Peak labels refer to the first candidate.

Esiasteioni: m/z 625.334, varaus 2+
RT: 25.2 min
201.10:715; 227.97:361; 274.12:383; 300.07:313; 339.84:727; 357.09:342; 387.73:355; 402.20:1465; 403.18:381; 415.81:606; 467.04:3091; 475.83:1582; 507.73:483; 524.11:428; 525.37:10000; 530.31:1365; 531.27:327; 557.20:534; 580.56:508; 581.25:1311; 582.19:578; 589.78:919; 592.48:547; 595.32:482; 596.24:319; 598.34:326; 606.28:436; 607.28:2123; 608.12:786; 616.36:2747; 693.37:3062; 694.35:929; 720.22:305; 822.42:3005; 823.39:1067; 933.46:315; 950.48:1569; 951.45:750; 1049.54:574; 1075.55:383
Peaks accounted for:
mz,ion
201.10,b2
274.12,y2
300.07,b3
402.20,y3
403.18,y3+i
475.83,y7^2
525.37,y8^2
530.31,y4
531.27,y4+i
557.20,b5
581.25,y9-H2O^2 or y9-NH3^2
589.78,y9^2
616.36,parent-H2O^2
693.37,y5
694.35,y5+i
720.22,b6
822.42,y6
823.39,y6+i
933.46,y7-NH3
950.48,y7
951.45,y7+i
1049.54,y8
1075.55,b9
Best hit: AEVQEYKQVR [very high]
Modifications: none
Formula: C54H88N16O18
Monoisotopic mass: 1248.6463 Da
Matched intensity: 73%
Backbone bonds with an ion: 9 of 9
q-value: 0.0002
Protein match: Ribulose bisphosphate carboxylase small subunit (cbbS, A0A1E7YS31)
Residues: 2-11
Stretches of unproven order: none

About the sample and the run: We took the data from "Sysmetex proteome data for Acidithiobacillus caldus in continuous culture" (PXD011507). The sample under study is from Acidithiobacillus caldus. Recorded for this sample: strain: DSM 8584; genome: GCF_000175575.2; setting: axenic continuous culture, 38 °C; medium: Mackintosh basal salt medium with 5 mM potassium tetrathionate, pH 2.0. Protein digestion was performed with trypsin. Spectra were recorded on LTQ Orbitrap Elite using CID fragmentation. The fragment scans are low resolution (about ±0.5 m/z).